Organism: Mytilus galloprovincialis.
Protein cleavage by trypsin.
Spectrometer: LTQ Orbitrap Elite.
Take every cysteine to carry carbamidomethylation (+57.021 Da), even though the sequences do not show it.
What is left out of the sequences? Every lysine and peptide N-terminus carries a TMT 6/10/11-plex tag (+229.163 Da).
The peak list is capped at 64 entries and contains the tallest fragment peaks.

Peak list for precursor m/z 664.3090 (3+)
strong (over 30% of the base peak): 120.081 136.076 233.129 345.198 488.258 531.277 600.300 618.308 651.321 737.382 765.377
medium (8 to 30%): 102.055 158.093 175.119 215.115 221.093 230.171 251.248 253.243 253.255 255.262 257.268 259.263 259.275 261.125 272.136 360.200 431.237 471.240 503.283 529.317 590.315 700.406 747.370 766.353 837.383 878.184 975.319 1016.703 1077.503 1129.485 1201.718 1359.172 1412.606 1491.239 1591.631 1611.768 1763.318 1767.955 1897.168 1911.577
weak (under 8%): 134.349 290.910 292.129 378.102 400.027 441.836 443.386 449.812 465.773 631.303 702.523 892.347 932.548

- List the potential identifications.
  DWSFPYEADYGAAGGR (confidence 99%)

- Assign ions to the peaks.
  102.06 imm(E)
120.08 imm(F)
136.08 imm(Y)
158.09 y1-NH3+
175.12 y1+
215.12 y2-NH3+
221.09 internal YG
230.17 tag ion
233.13 internal PY-CO
261.13 internal PY
272.14 y3-NH3+
292.13 internal YGA
345.20 b1+
360.20 y4+
431.24 y5+
488.26 y6+
503.28 a2+
531.28 b2+
590.32 a3+
600.30 b3-H2O+
618.31 b3+
651.32 y7+
737.38 a4+
747.37 b4-H2O+
765.38 b4+
766.35 y8+
837.38 y9+
1129.49 y11+

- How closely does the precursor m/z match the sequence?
  Error in ppm: -0.4 (calculated m/z 664.3093).

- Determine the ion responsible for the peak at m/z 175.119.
  At m/z 175.119: y1+, corresponding to the last residue (R), charge 1+.